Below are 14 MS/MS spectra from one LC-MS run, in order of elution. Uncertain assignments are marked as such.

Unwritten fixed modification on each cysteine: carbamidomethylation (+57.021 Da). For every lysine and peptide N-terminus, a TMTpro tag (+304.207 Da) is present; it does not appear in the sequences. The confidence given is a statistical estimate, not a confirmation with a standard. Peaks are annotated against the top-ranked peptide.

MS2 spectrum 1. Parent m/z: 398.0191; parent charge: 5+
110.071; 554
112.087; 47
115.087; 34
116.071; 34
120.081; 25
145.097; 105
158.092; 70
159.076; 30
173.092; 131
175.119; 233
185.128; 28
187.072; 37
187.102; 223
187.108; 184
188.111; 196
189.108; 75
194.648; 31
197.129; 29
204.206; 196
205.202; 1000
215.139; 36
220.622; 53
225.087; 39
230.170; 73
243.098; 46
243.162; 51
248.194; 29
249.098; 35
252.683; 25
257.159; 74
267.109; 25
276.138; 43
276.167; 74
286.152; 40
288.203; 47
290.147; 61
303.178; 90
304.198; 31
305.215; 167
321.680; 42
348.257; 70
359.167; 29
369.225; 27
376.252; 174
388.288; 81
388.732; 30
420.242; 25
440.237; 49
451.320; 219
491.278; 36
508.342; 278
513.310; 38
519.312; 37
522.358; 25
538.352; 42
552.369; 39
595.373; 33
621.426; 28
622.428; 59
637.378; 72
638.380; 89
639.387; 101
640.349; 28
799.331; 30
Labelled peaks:
175.119 y1
303.178 y2
440.237 y3
220.622 y3++
799.331 y6
376.252 b1
513.310 b2
257.159 b2++
321.680 b3++
158.092 y1-NH3
286.152 y2-NH3
276.138 y4-H2O++
348.257 a1
110.071 immonium H
112.087 immonium R-NH3
305.215 cleaved tag
Proposed peptide: AHELKDDEHQR
Confidence: 99%

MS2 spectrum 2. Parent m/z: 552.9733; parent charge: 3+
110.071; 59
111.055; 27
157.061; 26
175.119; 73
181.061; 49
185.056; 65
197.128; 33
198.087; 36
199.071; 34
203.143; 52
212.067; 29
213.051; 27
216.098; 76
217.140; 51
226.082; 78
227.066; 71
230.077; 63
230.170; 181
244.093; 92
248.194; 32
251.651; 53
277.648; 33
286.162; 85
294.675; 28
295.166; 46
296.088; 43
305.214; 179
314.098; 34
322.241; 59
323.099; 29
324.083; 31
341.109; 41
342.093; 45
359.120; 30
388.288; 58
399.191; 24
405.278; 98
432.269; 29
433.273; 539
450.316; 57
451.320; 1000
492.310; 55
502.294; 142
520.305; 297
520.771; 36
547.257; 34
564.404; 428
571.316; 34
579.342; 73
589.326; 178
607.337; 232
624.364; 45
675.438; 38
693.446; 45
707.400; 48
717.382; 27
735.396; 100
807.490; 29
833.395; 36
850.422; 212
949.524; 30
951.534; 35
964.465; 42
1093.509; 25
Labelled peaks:
451.320 y1
564.404 y2
693.446 y3
807.490 y4
433.273 b1
520.305 b2
607.337 b3
735.396 b4
850.422 b5
964.465 b6
1093.509 b7
675.438 y3-H2O
502.294 b2-H2O
589.326 b3-H2O
717.382 b4-H2O
833.395 b5-NH3
405.278 a1
492.310 a2
579.342 a3
707.400 a4
198.087 internal SQ-H2O
216.098 internal SQ
230.077 internal DN
244.093 internal QD
341.109 internal DNE-H2O
359.120 internal DNE
305.214 cleaved tag
Proposed peptide: QSSQDNELK
Confidence: 99%

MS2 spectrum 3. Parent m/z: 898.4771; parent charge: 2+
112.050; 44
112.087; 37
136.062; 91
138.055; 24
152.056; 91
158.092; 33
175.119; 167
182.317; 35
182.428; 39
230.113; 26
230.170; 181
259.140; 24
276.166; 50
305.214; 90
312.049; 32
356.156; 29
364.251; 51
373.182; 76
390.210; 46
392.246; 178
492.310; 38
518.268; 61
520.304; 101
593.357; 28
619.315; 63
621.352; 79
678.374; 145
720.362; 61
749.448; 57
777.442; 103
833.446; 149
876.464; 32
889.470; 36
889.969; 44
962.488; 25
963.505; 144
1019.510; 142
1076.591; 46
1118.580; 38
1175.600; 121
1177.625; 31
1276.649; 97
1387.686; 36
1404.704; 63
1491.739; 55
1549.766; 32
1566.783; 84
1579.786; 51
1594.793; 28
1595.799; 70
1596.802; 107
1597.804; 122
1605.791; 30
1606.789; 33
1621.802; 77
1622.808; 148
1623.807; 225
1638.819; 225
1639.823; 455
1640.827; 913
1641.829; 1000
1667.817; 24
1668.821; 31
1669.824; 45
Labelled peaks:
175.119 y1
276.166 y2
390.210 y3
518.268 y4
619.315 y5
720.362 y6
833.446 y7
962.488 y8
1019.510 y9
1118.580 y10
1175.600 y11
1276.649 y12
1404.704 y13
392.246 b1
520.304 b2
621.352 b3
678.374 b4
777.442 b5
963.505 b7
1076.591 b8
158.092 y1-NH3
259.140 y2-NH3
373.182 y3-NH3
1387.686 y13-NH3
364.251 a1
492.310 a2
593.357 a3
749.448 a5
889.470 prec-H2O++
889.969 prec-NH3++
112.087 immonium R-NH3
305.214 cleaved tag
Proposed peptide: SQTGVGELTTQNTR
Confidence: 99%

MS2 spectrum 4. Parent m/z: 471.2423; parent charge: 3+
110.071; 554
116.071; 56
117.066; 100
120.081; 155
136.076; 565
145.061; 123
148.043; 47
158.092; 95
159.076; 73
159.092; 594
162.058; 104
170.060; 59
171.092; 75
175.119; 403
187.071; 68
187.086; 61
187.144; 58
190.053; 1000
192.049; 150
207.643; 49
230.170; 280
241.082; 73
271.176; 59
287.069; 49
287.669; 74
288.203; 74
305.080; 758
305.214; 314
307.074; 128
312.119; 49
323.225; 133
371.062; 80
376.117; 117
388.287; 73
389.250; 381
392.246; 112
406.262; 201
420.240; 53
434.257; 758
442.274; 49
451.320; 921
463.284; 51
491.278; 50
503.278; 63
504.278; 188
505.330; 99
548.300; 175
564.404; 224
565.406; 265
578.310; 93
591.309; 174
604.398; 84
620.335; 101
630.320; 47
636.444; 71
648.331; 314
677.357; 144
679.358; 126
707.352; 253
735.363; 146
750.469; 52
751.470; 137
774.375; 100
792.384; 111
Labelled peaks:
175.119 y1
288.203 y2
389.250 y3
504.278 y4
591.309 y5
648.331 y6
735.363 y7
792.384 y8
434.257 b1
620.335 b2
677.357 b3
158.092 y1-NH3
271.176 y2-NH3
630.320 y6-H2O
774.375 y8-H2O
406.262 a1
159.092 immonium W
305.214 cleaved tag
Proposed peptide: EWGSGSDTLR
Confidence: 99%

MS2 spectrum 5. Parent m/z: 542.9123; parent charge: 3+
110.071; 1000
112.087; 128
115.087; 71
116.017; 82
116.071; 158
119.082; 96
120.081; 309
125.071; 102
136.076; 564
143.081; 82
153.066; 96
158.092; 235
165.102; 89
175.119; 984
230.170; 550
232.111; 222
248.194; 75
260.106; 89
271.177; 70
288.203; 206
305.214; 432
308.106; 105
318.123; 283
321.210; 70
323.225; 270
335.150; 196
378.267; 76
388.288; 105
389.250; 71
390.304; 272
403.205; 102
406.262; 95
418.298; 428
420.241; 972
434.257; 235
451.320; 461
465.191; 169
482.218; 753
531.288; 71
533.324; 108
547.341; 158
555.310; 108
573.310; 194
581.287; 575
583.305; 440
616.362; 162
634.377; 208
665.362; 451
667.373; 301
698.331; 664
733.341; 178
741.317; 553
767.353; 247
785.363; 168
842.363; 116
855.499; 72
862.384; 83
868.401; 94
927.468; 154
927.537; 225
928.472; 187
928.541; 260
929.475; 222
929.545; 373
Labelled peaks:
175.119 y1
335.150 y2
482.218 y3
581.287 y4
741.317 y5
842.363 y6
420.241 b1
583.305 b2
698.331 b3
785.363 b4
158.092 y1-NH3
318.123 y2-NH3
465.191 y3-NH3
767.353 b4-H2O
868.401 b5-H2O
555.310 a2
232.111 internal CV-CO
260.106 internal CV
308.106 internal FC
112.087 immonium R-NH3
120.081 immonium F
136.076 immonium Y
305.214 cleaved tag
Proposed peptide: DYDSTCVFCR
Confidence: 99%

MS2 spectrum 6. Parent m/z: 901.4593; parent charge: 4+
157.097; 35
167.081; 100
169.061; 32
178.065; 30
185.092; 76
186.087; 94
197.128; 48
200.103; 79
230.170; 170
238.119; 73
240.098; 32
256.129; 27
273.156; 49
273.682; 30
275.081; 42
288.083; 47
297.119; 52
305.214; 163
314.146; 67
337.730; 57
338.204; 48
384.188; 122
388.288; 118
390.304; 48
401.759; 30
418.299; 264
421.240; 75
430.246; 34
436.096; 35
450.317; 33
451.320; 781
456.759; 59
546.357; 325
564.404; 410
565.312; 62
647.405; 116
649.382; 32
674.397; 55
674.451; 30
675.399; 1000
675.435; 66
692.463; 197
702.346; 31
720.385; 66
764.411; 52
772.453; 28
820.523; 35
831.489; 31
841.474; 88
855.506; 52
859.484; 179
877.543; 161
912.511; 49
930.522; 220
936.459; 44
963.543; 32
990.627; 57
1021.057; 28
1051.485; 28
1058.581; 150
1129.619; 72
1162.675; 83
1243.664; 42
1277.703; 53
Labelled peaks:
451.320 y1
564.404 y2
692.463 y3
820.523 y4
877.543 y5
990.627 y6
1162.675 y8
418.299 b1
546.357 b2
675.399 b3
772.453 b4
859.484 b5
930.522 b6
1058.581 b7
1129.619 b8
1243.664 b9
674.451 y3-H2O
675.435 y3-NH3
841.474 b5-H2O
912.511 b6-H2O
390.304 a1
647.405 a3
831.489 a5
157.097 internal PS-CO
167.081 internal PS-H2O
185.092 internal PS
186.087 internal AN
200.103 internal AQ
238.119 internal PSA-H2O
256.129 internal PSA
275.081 internal NC
314.146 internal QAN
384.188 internal PSAQ
436.096 internal CCD
649.382 internal SEK
764.411 internal DSEK
305.214 cleaved tag
Proposed peptide: LQEPSAQANCCDSEKNGDIGQQIK
Confidence: 90%

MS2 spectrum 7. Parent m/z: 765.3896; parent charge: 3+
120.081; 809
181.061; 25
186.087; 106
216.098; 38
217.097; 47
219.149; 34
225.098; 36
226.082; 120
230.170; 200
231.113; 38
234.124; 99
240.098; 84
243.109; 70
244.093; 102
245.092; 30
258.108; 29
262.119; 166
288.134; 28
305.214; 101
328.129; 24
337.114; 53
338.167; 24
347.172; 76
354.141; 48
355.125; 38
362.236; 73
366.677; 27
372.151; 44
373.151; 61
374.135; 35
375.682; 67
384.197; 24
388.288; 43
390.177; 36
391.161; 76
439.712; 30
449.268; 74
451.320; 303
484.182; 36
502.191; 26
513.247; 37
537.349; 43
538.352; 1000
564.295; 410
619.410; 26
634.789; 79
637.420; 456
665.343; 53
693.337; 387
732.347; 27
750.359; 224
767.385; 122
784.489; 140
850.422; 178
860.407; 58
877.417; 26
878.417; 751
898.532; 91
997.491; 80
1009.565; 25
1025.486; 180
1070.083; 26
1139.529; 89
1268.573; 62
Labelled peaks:
451.320 y1
538.352 y2
637.420 y3
784.489 y4
898.532 y5
362.236 b1
449.268 b2
564.295 b3
693.337 b4
750.359 b5
878.417 b6
1025.486 b7
1139.529 b8
1268.573 b9
619.410 y3-H2O
1009.565 y6-NH3
732.347 b5-H2O
860.407 b6-H2O
665.343 a4
850.422 a6
997.491 a7
186.087 internal GQ
216.098 internal NE-CO
226.082 internal NE-H2O
234.124 internal FN-CO
240.098 internal EQ-H2O
243.109 internal QN
244.093 internal NE
258.108 internal EQ
262.119 internal FN
354.141 internal NEQ-H2O
372.151 internal NEQ
373.151 internal FNE-H2O
390.177 internal QFN
391.161 internal FNE
120.081 immonium F
305.214 cleaved tag
Proposed peptide: GSDEGQFNEQNFVSK
Confidence: 99%

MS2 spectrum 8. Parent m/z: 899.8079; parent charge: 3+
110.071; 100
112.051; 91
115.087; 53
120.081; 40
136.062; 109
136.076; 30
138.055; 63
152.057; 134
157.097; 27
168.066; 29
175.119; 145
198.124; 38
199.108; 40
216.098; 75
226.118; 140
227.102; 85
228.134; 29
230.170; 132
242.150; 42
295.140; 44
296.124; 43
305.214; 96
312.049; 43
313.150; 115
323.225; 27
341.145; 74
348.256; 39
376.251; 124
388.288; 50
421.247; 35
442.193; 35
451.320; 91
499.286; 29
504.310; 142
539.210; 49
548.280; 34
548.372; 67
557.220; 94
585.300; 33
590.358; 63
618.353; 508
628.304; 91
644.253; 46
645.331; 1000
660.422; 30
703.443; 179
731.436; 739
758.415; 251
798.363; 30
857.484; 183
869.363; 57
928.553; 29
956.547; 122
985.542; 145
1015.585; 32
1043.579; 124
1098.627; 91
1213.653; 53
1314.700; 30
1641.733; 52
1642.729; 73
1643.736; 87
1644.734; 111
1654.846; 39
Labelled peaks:
175.119 y1
548.280 y5
645.331 y6
758.415 y7
857.484 y8
985.542 y9
1098.627 y10
1213.653 y11
1314.700 y12
1654.846 y15
376.251 b1
504.310 b2
618.353 b3
731.436 b4
956.547 b6
1043.579 b7
628.304 y6-NH3
348.256 a1
590.358 a3
703.443 a4
928.553 a6
1015.585 a7
198.124 internal PQ-CO
199.108 internal PE-CO
216.098 internal QS
226.118 internal PQ
227.102 internal PE
228.134 internal NL
242.150 internal LQ
295.140 internal PQS-H2O
313.150 internal PQS
341.145 internal PEN
442.193 internal QSPE
557.220 internal PENTD
305.214 cleaved tag
Proposed peptide: AQNLPQSPENTDLQVIPGSQTR
Confidence: 99%

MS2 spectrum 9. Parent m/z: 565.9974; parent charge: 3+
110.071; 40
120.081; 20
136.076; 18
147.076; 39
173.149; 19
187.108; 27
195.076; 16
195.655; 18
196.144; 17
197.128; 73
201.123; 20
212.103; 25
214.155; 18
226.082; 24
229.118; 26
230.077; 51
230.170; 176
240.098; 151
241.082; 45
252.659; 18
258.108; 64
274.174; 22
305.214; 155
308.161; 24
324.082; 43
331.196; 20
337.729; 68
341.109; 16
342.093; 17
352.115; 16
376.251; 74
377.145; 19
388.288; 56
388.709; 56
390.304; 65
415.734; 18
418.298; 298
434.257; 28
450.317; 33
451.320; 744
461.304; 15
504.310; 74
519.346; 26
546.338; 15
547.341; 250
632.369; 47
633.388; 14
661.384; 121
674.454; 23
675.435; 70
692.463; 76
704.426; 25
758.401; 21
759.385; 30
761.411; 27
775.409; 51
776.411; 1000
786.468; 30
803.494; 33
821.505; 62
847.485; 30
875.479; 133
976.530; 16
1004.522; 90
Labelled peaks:
451.320 y1
692.463 y3
821.505 y4
418.298 b1
547.341 b2
661.384 b3
776.411 b4
875.479 b5
1004.522 b6
674.454 y3-H2O
675.435 y3-NH3
803.494 y4-H2O
758.401 b4-H2O
759.385 b4-NH3
390.304 a1
519.346 a2
633.388 a3
847.485 a5
976.530 a6
201.123 internal VE-CO
229.118 internal VE
230.077 internal ND
240.098 internal EQ-H2O
258.108 internal EQ
305.214 cleaved tag
Proposed peptide: LENDVEQLK
Confidence: 99%

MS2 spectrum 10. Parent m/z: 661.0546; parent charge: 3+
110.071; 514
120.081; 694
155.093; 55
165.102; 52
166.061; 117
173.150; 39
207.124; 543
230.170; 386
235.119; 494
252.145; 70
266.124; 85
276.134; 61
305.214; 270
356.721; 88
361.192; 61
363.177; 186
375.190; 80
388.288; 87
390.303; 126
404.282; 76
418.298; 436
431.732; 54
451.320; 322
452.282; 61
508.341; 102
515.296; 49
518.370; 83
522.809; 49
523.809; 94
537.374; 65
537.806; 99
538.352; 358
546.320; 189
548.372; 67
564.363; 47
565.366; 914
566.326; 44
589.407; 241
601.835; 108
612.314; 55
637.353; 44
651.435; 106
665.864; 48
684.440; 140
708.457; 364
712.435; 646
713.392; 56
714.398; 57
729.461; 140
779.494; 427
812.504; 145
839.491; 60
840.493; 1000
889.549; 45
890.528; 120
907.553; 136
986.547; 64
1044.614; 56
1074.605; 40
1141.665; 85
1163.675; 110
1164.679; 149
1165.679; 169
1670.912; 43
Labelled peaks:
451.320 y1
538.352 y2
651.435 y3
708.457 y4
779.494 y5
907.553 y6
1044.614 y7
522.809 y7++
1141.665 y8
418.298 b1
565.366 b2
712.435 b3
840.493 b4
1074.605 b6
537.806 b6++
601.835 b7++
637.353 b8++
665.864 b9++
889.549 y6-H2O
890.528 y6-NH3
390.303 a1
537.374 a2
684.440 a3
812.504 a4
207.124 internal PH-CO
235.119 internal PH
266.124 internal HQ
276.134 internal FQ
363.177 internal QPH
110.071 immonium H
120.081 immonium F
305.214 cleaved tag
Proposed peptide: LFFQPHQAGLSK
Confidence: 99%

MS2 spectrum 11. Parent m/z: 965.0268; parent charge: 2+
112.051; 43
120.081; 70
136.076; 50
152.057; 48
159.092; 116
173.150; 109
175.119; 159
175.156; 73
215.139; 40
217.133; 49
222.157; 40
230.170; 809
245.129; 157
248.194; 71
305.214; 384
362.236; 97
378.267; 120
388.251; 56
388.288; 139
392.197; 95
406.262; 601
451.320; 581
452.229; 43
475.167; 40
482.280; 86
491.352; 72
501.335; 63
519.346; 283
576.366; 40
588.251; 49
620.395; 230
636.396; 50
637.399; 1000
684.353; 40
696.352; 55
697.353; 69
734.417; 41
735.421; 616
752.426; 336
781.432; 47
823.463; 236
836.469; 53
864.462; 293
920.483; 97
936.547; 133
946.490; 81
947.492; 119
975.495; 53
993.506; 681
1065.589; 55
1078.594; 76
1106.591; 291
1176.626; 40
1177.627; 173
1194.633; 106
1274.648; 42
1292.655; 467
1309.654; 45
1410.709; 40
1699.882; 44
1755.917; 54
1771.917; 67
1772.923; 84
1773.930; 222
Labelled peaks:
451.320 y1
637.399 y2
752.426 y3
823.463 y4
936.547 y5
1065.589 y6
1194.633 y7
1309.654 y8
1410.709 y9
406.262 b1
519.346 b2
620.395 b3
735.421 b4
864.462 b5
993.506 b6
1106.591 b7
1177.627 b8
1292.655 b9
734.417 y3-H2O
1176.626 y7-H2O
501.335 b2-H2O
975.495 b6-H2O
1274.648 b9-H2O
378.267 a1
491.352 a2
836.469 a5
1078.594 a7
215.139 internal LT
475.167 internal TDEE
159.092 immonium W
305.214 cleaved tag
Proposed peptide: TLTDEELADWK
Confidence: 99%

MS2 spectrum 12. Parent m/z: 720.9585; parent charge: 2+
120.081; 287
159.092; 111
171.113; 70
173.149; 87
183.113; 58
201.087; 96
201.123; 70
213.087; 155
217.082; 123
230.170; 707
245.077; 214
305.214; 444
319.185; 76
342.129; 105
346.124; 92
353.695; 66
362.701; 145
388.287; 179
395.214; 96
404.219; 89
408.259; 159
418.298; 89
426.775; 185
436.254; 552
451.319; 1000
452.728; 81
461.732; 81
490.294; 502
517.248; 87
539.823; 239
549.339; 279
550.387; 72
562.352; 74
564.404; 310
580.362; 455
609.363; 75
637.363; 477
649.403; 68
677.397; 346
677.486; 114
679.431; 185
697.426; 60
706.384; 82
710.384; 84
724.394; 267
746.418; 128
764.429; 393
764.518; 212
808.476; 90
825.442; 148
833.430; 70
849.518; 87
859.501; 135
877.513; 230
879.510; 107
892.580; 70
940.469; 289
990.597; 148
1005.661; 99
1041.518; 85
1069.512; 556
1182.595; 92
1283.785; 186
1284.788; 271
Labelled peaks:
451.319 y1
564.404 y2
677.486 y3
764.518 y4
892.580 y5
1005.661 y6
436.254 b1
549.339 b2
677.397 b3
764.429 b4
877.513 b5
990.597 b6
746.418 b4-H2O
859.501 b5-H2O
408.259 a1
649.403 a3
849.518 a5
305.214 cleaved tag
Proposed peptide: MLQSLLK
Confidence: 60%
Other contenders: MLQSIIK (confidence 40%)
The I/L forms fit the peaks equally well.
Another precursor seems to contribute: GQFSTDELVAEVEK [z=3] - b2 490.294, y2 580.362, b3 637.363, y3 679.431, b4 724.394, y4 808.476, b5 825.442, y5 879.510, b6 940.469, b7 1069.512, b8 1182.595

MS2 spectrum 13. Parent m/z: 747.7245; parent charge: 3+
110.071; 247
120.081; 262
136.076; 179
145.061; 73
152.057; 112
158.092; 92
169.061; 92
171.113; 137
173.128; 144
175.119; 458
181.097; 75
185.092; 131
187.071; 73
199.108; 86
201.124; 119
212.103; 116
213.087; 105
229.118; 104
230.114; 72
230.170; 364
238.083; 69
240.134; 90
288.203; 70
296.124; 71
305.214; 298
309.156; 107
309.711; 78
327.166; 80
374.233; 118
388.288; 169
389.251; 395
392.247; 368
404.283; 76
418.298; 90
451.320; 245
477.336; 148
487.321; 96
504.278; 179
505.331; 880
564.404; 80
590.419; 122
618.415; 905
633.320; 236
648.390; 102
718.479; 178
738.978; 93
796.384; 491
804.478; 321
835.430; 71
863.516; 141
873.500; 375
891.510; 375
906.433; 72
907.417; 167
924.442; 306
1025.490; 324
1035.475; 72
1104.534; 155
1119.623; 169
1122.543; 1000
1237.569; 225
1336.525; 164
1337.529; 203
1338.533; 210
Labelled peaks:
175.119 y1
288.203 y2
389.251 y3
504.278 y4
633.320 y5
796.384 y6
924.442 y7
1025.490 y8
1122.543 y9
1237.569 y10
392.247 b1
505.331 b2
618.415 b3
804.478 b5
891.510 b6
1119.623 b8
158.092 y1-NH3
906.433 y7-H2O
907.417 y7-NH3
1104.534 y9-H2O
487.321 b2-H2O
873.500 b6-H2O
477.336 a2
590.419 a3
863.516 a6
145.061 internal GS
169.061 internal EG-H2O
171.113 internal PT-CO
173.128 internal SI-CO
181.097 internal PT-H2O
185.092 internal DP-CO
187.071 internal EG
199.108 internal PT
201.124 internal SI
212.103 internal TQ-H2O
213.087 internal DP
229.118 internal ID
230.114 internal TQ
309.156 internal PTQ-H2O
327.166 internal PTQ
136.076 immonium Y
305.214 cleaved tag
Proposed peptide: SLLEGSIDPTQYEDTLR
Confidence: 99%

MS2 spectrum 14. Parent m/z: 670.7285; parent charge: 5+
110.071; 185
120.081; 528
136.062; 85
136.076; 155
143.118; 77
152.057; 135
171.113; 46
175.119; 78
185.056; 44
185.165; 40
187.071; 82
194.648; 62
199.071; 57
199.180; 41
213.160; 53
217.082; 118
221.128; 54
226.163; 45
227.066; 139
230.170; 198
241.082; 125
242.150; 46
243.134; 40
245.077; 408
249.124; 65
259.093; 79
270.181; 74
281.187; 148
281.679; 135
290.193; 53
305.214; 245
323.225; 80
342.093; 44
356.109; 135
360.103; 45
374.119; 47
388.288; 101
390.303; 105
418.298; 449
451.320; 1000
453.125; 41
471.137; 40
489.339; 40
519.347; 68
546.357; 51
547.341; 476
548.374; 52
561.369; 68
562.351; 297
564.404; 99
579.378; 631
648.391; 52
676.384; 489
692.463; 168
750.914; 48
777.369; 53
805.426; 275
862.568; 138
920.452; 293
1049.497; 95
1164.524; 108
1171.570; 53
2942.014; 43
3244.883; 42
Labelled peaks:
451.320 y1
226.163 y1++
579.378 y2
290.193 y2++
692.463 y3
862.568 y5
418.298 b1
547.341 b2
676.384 b3
805.426 b4
920.452 b5
1049.497 b6
1164.524 b7
561.369 y2-H2O
562.351 y2-NH3
281.679 y2-NH3++
390.303 a1
519.347 a2
648.391 a3
143.118 internal GL-CO
171.113 internal GL
185.165 internal LV-CO
187.071 internal GE
199.071 internal ES-H2O
213.160 internal LV
217.082 internal ES
221.128 internal TF-CO
227.066 internal ED-H2O
241.082 internal EE-H2O
242.150 internal IQ
245.077 internal ED
249.124 internal TF
259.093 internal EE
270.181 internal LVG
342.093 internal DED-H2O
356.109 internal EED-H2O
360.103 internal DED
374.119 internal EED
120.081 immonium F
305.214 cleaved tag
Proposed peptide: LEEEDEDEEDGESGCTFLVGLIQK
Confidence: 90%

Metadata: The analysed material came from Homo sapiens. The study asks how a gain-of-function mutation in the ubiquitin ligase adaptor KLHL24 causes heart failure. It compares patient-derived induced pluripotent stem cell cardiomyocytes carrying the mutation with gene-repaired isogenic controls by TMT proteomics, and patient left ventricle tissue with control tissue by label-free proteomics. The peptides result from digestion with trypsin. Recorded with HCD fragmentation (instrument: Orbitrap Exploris 480).